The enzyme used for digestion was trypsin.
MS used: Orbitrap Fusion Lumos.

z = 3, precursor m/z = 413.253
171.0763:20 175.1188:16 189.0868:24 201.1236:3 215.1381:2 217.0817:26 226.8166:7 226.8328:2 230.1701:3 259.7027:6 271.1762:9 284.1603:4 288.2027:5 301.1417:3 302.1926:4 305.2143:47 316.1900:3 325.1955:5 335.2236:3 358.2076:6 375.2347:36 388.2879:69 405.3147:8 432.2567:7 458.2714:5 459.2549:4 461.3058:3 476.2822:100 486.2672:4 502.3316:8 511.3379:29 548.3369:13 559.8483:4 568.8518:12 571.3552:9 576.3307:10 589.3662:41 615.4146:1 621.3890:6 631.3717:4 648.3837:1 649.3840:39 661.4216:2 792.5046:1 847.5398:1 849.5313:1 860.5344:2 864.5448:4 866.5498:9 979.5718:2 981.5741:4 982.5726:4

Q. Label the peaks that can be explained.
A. y4 476.2822, tag ion 305.2143, y5 589.3662, b3 649.3840, y3 375.2347, y6++ 511.3379, b2 217.0817, a2 189.0868, y1 175.1188, int. DK(+304.21) 548.3369, y7++ 568.8518, y2-NH3 271.1762, y5-H2O 571.3552, y6-H2O++ 502.3316, b5++ 432.2567, a3 621.3890, y3-NH3 358.2076, b3++ 325.1955, y2 288.2027, y4-H2O 458.2714, y4-NH3 459.2549, y7-H2O++ 559.8483, b3-H2O 631.3717, int. SL 201.1236, b3-H2O++ 316.1900, int. LT 215.1381, int. DK(+304.21)L 661.4216

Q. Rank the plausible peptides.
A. TDK(+304.21)LTSLR, probability 0.99